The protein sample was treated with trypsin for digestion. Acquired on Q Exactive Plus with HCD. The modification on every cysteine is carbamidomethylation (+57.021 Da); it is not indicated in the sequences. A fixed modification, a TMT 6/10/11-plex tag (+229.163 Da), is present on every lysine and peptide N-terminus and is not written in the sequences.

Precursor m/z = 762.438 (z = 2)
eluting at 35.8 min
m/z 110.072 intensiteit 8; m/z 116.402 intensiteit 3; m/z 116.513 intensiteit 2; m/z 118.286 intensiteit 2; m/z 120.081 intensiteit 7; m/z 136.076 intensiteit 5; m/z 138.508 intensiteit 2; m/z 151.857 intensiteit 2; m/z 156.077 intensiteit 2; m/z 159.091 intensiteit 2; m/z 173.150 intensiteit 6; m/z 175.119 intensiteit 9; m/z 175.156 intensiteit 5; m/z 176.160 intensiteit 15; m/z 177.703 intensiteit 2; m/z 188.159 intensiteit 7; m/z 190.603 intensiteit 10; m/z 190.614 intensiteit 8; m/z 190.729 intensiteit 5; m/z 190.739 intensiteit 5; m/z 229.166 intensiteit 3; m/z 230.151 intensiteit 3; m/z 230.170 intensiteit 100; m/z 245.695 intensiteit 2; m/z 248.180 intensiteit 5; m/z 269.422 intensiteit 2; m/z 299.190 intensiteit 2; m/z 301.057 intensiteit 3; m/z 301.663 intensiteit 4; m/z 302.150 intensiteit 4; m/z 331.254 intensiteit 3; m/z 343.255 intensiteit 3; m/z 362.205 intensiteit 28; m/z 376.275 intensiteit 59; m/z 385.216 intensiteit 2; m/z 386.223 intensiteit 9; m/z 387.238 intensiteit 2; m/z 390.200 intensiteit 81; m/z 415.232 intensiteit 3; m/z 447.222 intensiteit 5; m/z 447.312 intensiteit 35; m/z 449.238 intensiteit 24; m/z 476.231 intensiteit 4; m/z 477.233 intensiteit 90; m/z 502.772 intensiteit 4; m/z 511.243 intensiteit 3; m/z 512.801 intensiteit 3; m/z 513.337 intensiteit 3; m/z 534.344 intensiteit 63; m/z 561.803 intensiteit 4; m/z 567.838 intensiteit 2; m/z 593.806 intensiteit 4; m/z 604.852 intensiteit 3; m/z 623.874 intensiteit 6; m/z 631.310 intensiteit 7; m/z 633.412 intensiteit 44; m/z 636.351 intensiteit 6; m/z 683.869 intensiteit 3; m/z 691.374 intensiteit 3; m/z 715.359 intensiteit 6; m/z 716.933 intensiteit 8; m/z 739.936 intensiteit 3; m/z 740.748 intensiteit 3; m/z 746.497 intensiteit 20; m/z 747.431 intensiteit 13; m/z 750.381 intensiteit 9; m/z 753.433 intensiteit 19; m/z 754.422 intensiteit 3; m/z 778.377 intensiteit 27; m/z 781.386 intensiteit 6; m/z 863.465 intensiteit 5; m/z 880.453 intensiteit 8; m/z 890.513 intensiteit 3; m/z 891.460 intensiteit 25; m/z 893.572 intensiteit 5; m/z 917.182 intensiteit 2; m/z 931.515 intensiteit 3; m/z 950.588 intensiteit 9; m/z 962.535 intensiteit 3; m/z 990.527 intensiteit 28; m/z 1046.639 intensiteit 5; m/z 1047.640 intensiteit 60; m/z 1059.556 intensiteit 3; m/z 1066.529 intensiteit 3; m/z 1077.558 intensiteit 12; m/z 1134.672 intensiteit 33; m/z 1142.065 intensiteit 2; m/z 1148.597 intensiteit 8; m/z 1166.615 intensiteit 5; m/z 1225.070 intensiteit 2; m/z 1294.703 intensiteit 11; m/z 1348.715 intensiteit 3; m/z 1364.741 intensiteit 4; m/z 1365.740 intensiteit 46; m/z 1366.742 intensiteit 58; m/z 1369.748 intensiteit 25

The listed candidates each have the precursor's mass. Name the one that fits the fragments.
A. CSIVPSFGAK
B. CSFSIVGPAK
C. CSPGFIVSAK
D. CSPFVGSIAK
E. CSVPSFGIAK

Candidate C.

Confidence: confident
Annotated peaks:
- imm F, 120.081
- tag ion, 230.170
- int(PGF), 302.150
- a1, 362.205
- y1, 376.275
- b1, 390.200
- int(PGFI), 415.232
- y2, 447.312
- a2, 449.238
- b2, 477.233
- y3, 534.344
- y9^2, 567.838
- b4, 631.310
- y4, 633.412
- y5, 746.497
- a5, 750.381
- p-H2O^2, 753.433
- b5, 778.377
- a6, 863.465
- b6, 891.460
- y6, 893.572
- y7, 950.588
- a7, 962.535
- b7, 990.527
- y8, 1047.640
- b8-H2O, 1059.556
- b8, 1077.558
- y9, 1134.672
- b9, 1148.597